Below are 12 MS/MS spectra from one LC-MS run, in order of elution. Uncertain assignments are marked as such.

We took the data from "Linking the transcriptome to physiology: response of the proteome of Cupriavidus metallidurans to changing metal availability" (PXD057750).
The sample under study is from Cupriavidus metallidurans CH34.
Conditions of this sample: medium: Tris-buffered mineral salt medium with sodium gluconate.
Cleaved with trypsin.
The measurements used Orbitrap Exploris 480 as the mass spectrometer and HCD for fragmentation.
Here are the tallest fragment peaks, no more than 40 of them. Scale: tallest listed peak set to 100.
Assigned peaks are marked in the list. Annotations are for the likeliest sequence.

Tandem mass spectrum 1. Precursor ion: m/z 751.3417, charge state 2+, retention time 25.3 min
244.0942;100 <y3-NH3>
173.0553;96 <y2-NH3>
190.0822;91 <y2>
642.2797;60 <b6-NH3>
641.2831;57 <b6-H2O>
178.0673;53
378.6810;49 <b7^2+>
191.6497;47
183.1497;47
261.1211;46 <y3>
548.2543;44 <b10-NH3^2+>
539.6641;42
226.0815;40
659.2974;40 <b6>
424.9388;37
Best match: QKDTDAPIENEAGN [0.90]
Elemental formula: C60H96N18O27
Source protein: Peptidyl-prolyl cis-trans isomerase (ppiB, Q1LPF8)
Residues: 63-76
Specificity: one end was not made by the enzyme

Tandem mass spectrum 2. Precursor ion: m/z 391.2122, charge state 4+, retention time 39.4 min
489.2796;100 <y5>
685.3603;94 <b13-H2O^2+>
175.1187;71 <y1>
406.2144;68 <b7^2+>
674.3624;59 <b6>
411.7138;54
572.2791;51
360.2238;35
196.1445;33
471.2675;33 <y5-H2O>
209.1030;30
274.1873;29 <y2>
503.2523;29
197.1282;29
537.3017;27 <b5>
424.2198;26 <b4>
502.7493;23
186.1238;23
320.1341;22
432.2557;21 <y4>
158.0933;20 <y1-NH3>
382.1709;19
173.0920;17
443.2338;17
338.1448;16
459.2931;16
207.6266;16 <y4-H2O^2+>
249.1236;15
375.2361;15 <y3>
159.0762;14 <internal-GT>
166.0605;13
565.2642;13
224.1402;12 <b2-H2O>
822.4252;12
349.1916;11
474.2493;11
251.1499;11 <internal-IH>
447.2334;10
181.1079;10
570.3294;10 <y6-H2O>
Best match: QIAE(-18.01)IHHYVGGTVR [0.70]; other [0.30]

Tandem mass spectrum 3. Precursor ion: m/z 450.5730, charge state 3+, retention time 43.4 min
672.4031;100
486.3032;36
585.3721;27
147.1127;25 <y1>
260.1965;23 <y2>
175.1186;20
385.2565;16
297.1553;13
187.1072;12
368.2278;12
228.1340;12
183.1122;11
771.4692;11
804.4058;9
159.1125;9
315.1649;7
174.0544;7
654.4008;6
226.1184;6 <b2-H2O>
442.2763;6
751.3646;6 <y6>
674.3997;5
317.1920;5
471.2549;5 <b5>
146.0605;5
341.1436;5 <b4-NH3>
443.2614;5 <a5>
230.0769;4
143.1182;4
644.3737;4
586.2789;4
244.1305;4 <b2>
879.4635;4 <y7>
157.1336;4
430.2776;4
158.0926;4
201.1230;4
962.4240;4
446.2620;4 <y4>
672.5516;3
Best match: KDGGIKDW(+3.99)ADLK [0.90]
Elemental formula: C59H96N16O20
Source protein: Glutamate and aspartate transporter subunit periplasmic-binding component of ABC superfamily (gltI, Q1LRE1)
Residues: 138-149

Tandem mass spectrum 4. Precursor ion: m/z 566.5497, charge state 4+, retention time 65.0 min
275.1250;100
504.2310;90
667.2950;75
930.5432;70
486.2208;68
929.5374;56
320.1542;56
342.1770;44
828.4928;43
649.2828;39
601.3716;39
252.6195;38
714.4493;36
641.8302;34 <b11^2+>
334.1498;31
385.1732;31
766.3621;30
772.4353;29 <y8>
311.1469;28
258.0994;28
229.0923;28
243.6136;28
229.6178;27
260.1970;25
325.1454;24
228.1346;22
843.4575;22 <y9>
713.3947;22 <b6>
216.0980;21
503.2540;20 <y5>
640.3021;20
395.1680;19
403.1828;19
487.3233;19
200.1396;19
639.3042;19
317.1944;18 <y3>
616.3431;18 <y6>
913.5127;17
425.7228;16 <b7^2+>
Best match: RTDVIQHVGFEHAGVIADAAR at M+1 [0.90]
Elemental formula: C98H156N32O30
Source protein: Glutamine amidotransferase (Rmet_1579, Q1LN14)
Residues: 12-32

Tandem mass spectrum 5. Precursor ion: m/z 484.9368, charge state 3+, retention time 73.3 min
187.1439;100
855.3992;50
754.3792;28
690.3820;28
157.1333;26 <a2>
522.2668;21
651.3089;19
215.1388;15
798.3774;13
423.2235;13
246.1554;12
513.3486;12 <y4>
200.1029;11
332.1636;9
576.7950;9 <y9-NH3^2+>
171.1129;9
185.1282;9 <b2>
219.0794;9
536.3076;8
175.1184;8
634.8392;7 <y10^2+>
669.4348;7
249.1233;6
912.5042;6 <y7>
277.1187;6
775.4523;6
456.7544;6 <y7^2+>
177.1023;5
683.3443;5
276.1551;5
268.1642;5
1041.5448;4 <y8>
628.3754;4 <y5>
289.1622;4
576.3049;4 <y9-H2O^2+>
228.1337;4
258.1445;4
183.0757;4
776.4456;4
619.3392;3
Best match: ALVQEHFDLRPK [0.99]
Elemental formula: C66H105N19O18
Source protein: S-adenosylmethionine synthase (metK, Q1LS34)
Residues: 330-341
Specificity: one end was not made by the enzyme

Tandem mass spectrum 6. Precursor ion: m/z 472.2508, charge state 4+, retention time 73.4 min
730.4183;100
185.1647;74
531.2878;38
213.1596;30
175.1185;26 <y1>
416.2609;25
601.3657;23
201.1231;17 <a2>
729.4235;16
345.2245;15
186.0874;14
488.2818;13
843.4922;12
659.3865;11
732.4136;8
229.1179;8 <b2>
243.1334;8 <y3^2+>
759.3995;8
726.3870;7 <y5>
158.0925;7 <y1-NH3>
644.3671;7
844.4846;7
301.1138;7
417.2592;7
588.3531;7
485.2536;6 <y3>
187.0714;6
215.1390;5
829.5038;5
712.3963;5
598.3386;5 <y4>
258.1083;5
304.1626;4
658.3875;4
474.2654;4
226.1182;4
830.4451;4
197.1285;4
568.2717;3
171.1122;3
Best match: VEGIDKFEGK(+57.02)QLFYR [0.20]; VEGIDK(+57.02)FEGKQLFYR [0.15]; other [0.65]

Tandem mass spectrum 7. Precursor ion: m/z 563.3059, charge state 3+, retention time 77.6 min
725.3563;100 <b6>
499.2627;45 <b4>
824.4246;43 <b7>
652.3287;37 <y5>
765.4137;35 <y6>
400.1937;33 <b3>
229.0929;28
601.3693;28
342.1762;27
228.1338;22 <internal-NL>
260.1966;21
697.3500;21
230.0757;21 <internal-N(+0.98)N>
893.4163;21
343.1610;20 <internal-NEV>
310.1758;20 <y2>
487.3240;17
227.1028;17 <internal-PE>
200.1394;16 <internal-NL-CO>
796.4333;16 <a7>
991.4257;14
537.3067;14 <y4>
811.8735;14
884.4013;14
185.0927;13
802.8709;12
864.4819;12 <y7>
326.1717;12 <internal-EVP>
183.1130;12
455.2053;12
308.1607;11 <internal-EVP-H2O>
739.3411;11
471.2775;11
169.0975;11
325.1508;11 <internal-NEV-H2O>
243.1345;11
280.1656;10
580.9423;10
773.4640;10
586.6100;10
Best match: RNEVPEVVLN(+0.98)NLYK [0.90]; RNEVPEVVLNN(+0.98)LYK [0.05]
Elemental formula: C75H122N20O24
Source protein: DNA gyrase subunit A (gyrA, Q1LQH7)
Residues: 309-322

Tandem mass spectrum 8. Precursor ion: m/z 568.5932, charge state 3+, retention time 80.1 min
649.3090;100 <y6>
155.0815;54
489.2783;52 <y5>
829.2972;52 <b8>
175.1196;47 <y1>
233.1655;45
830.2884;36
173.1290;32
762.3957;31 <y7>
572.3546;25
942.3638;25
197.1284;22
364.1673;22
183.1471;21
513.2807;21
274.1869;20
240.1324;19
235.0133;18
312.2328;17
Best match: MHMGDADALLC(+57.02)GTVGR [0.90]
Elemental formula: C68H114N22O23S3
Source protein: NADP-dependent fused malic enzyme oxidoreductase phosphotransacetylase (maeB, Q1LQ12)
Residues: 559-574
Specificity: one end was not made by the enzyme

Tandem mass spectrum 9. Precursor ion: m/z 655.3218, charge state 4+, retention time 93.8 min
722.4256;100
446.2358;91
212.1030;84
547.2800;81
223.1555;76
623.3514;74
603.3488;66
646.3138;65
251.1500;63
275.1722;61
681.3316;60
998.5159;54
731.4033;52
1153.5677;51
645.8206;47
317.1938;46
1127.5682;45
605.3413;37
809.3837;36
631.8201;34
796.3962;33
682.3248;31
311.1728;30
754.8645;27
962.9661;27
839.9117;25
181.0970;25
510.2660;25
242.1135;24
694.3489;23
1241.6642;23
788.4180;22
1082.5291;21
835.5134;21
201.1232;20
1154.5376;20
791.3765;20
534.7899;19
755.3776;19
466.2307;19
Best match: unknown

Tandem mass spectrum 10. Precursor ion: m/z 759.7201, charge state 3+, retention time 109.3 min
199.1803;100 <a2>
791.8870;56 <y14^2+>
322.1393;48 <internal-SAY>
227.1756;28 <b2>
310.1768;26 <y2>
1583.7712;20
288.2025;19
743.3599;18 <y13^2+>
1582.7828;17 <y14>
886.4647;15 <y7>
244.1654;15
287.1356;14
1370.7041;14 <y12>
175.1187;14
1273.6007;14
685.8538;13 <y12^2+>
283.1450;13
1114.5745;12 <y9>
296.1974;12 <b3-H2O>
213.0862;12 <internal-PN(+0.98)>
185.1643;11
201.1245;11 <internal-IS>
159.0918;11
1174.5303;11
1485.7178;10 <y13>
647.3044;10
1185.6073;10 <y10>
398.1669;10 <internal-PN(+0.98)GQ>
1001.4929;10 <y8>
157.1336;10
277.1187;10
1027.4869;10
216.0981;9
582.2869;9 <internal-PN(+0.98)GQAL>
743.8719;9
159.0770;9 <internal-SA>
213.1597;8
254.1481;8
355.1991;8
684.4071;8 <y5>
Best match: LISAYFPN(+0.98)GQALDSDKFVYK [0.90]
Elemental formula: C107H157N23O32
Source protein: Exodeoxyribonuclease III (Xth) (xthA2, Q1LP51)
Residues: 109-128

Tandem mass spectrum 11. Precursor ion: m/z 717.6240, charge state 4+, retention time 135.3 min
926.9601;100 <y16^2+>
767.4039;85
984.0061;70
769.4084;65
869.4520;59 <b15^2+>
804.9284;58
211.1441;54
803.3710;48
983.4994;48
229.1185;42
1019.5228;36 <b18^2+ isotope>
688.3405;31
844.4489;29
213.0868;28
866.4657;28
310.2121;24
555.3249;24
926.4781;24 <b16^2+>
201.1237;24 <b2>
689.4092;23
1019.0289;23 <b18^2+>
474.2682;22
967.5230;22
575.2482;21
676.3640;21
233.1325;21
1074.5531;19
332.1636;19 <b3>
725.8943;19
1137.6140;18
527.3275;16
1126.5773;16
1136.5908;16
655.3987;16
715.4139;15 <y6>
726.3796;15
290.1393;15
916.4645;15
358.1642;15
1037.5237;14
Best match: VTMLQRSPTYFISGRNANDLANELR at M+1 [0.50]; other [0.50]

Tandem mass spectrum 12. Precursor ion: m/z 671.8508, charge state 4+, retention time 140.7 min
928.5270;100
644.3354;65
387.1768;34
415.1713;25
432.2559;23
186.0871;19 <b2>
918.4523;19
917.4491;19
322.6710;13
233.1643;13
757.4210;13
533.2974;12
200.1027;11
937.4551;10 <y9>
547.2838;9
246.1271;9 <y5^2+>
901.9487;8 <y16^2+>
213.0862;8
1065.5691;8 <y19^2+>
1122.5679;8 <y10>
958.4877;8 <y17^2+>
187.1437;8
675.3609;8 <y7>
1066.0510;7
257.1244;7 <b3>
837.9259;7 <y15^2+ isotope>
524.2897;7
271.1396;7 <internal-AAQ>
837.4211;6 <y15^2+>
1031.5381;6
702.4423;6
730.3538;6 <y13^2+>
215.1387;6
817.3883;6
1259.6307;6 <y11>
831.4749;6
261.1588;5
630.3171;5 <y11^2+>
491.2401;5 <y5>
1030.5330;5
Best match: NAAQAVTLLETIEAHK(+57.02)FDALMGGAR [0.85]; other [0.15]
Elemental formula: C116H190N34O37S
Source protein: Sulfate adenylyltransferase subunit 2 (cysD, Q1LJJ0)
Residues: 133-157